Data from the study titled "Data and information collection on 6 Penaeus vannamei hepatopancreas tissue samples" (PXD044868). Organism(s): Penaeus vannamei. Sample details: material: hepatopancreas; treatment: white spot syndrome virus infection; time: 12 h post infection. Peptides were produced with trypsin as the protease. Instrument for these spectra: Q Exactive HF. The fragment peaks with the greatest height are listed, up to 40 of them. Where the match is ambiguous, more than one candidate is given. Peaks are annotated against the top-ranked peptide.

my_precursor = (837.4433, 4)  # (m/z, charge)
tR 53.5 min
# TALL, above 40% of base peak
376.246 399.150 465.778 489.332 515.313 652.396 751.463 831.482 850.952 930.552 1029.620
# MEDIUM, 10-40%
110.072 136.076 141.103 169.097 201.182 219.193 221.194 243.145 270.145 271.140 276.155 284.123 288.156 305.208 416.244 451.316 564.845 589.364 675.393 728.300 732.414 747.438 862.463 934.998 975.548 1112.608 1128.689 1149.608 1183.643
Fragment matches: 747.438 is y7, 862.463 is y8, 975.548 is y9, 1112.608 is y10, 1183.643 is y11, 850.952 is y16++, 934.998 is y18++, 376.246 is b1, 489.332 is b2, 652.396 is b3, 751.463 is b4, 1149.608 is b8, 141.103 is internal-PA-CO, 169.097 is internal-PA, 270.145 is internal-PAT, 284.123 is internal-PAD, 399.150 is internal-PADD, 110.072 is immonium H, 136.076 is immonium Y
Likeliest peptide: [+304.2054]-AIYVPADDLTDPAPATTFAHLDATTVLSR
Assignment confidence: 0.90
Alternatives: none found
Modifications: an iTRAQ 8-plex tag on the N-terminus | Molecular formula: C143[13C]7H236N37[15N]O48 | Error: +1.2 ppm | Peptide ends: one end was not made by the enzyme | Order taken from the database: P5-D8, L9-D11, P12-A13, P14-F18, A23-R29